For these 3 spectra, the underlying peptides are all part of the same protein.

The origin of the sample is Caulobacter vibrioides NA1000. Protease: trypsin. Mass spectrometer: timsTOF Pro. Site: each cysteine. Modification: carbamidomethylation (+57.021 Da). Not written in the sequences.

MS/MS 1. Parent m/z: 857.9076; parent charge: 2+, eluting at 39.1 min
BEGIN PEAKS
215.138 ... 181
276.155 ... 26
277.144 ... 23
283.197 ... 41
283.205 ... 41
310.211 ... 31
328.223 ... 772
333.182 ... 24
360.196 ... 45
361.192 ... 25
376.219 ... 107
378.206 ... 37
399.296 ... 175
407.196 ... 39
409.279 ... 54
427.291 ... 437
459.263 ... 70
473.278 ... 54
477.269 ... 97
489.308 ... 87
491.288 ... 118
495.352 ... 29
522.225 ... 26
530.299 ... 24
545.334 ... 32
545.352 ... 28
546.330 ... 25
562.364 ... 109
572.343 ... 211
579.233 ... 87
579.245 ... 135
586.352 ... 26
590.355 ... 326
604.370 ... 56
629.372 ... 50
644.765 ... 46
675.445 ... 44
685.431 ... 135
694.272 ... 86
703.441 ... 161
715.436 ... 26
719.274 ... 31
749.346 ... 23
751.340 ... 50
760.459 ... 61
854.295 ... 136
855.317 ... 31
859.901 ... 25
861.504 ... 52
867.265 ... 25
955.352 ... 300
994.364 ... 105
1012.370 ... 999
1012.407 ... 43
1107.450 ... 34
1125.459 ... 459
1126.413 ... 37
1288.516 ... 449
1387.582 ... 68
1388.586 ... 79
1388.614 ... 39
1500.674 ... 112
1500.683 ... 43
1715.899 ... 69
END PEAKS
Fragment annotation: 276.155 y2 | 407.196 y3 | 522.225 y4 | 579.245 y5 | 694.272 y6 | 854.295 y7 | 955.352 y8 | 1012.370 y9 | 1125.459 y10 | 1288.516 y11 | 644.765 y11 2+ | 1387.582 y12 | 1500.674 y13 | 215.138 b2 | 328.223 b3 | 427.291 b4 | 590.355 b5 | 703.441 b6 | 760.459 b7 | 861.504 b8 | 994.364 y9-H2O | 1107.450 y10-H2O | 310.211 b3-H2O | 409.279 b4-H2O | 572.343 b5-H2O | 685.431 b6-H2O | 399.296 a4 | 562.364 a5 | 675.445 a6 | 489.308 ILVY internal | 1388.586 y12 isotope
Shortlist: {"TILVYLGTCDGDMEK": "99%"}

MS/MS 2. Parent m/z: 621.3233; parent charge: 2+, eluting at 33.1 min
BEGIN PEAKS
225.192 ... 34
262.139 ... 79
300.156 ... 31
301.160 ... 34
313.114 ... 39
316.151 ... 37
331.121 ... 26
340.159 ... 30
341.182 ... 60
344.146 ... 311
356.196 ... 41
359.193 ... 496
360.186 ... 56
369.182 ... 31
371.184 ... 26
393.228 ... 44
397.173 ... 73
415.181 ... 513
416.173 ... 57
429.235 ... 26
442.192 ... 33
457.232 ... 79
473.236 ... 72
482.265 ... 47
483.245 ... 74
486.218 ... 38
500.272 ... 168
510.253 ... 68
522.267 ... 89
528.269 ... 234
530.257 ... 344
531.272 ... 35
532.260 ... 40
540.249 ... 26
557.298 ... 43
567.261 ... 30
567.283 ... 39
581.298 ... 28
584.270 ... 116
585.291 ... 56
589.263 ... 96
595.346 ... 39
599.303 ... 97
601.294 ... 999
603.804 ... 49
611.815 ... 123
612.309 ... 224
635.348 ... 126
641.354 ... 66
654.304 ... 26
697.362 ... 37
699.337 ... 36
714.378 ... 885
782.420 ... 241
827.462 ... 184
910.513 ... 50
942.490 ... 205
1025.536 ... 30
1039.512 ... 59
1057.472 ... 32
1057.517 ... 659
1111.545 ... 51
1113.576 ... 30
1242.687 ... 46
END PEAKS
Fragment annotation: 262.139 y2 | 359.193 y3 | 473.236 y4 | 530.257 y5 | 601.294 y6 | 714.378 y7 | 827.462 y8 | 942.490 y9 | 1057.517 y10 | 300.156 b3 | 415.181 b4 | 528.269 b5 | 641.354 b6 | 341.182 y3-H2O | 584.270 y6-NH3 | 1039.512 y10-H2O | 397.173 b4-H2O | 510.253 b5-H2O | 500.272 a5 | 344.146 IDD internal | 457.232 IDDL internal
Shortlist: {"AIDDLIAGNPDK": "99%"}
Probable second peptide in the scan: QSDKFLEAFR, charge 2, m/z 620.82; its peaks: 393.228 y3 | 522.267 y4 | 635.348 y5 | 782.420 y6 | 910.513 y7 | 1025.536 y8

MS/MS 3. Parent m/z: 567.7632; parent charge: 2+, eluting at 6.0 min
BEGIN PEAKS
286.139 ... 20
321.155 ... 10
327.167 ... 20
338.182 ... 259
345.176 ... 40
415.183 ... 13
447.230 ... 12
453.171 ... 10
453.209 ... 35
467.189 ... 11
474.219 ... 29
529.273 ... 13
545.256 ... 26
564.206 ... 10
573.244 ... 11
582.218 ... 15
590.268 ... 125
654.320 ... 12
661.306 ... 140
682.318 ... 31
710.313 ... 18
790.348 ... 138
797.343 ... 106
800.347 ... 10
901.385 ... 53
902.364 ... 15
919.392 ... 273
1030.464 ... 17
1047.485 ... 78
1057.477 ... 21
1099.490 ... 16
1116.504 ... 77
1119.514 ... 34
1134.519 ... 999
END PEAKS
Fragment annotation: 338.182 y2 | 453.209 y3 | 590.268 y4 | 661.306 y5 | 790.348 y6 | 919.392 y7 | 1047.485 y8 | 345.176 b3 | 474.219 b4 | 545.256 b5 | 682.318 b6 | 797.343 b7 | 321.155 y2-NH3 | 573.244 y4-NH3 | 901.385 y7-H2O | 902.364 y7-NH3 | 1030.464 y8-NH3 | 327.167 b3-H2O | 654.320 a6 | 1134.519 parent | 453.171 EAHD internal | 467.189 EEAH internal
Shortlist: {"SKEEAHDYR": "99%"}

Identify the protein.
Aspartyl/glutamyl-tRNA(Asn/Gln) amidotransferase subunit B (gatB, Q9A5L1).

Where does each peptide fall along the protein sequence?
TILVYLGTCDGDMEK (187-201), SKEEAHDYR (285-293), AIDDLIAGNPDK (445-456).

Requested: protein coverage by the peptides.
That is 36 of 498 residues, so 7%.